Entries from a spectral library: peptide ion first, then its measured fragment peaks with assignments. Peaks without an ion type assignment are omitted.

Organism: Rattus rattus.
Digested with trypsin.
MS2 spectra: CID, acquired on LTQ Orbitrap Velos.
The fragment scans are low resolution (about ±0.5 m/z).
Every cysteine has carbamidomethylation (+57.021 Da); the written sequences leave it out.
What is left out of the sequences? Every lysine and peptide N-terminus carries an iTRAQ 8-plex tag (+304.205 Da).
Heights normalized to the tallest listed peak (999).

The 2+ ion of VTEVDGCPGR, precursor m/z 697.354
312.2 82 y3-NH3
329.2 58 y3
376.3 296 a1
404.4 312 b1
546.2 999 y5
547.2 266 y5 13C
616.5 60 b3-H2O
634.4 205 b3
661.4 131 y6
733.5 118 b4
760.4 137 y7
761.5 58 y7 13C
848.4 683 b5
849.6 206 b5 13C
889.4 142 y8
990.5 554 y9
991.5 396 y9 13C
1065.7 64 b7
Posterior probability: 0.99

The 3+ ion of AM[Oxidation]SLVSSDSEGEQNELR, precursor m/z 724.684
288.3 134 y2
376.4 74 b1
411.8 113 b5²⁺
417.3 99 y3
455.4 125 b6²⁺
523.4 119 b2
531.4 363 y4
532.3 74 y4 13C
592.4 104 b3-H2O
599.8 167 b9²⁺
610.4 119 b3
623.5 53 y11-H2O²⁺
641.5 87 y5-H2O
655.5 173 b10-H2O²⁺
659.4 324 y5
660.5 102 y5 13C
664.6 67 b10²⁺
667.0 105 y12-H2O²⁺
675.8 91 y12²⁺
684.1 52 b11-H2O²⁺
757.6 86 b12²⁺
788.5 190 y6
789.5 65 y6 13C
821.7 163 b13²⁺
822.6 999 b5
823.6 275 b5 13C
828.5 99 y7-NH3
845.5 717 y7
846.5 290 y7 13C
878.7 85 b14²⁺
909.6 168 b6
910.6 59 b6 13C
934.3 85 b15-H2O²⁺
943.2 421 b15²⁺
974.5 113 y8
975.5 52 y8 13C
996.5 86 b7
999.7 227 b16²⁺
1061.5 117 y9
1062.6 49 y9 13C
1111.6 129 b8
1112.6 67 b8 13C
1176.5 77 y10
1350.6 48 y12
Posterior probability: 0.99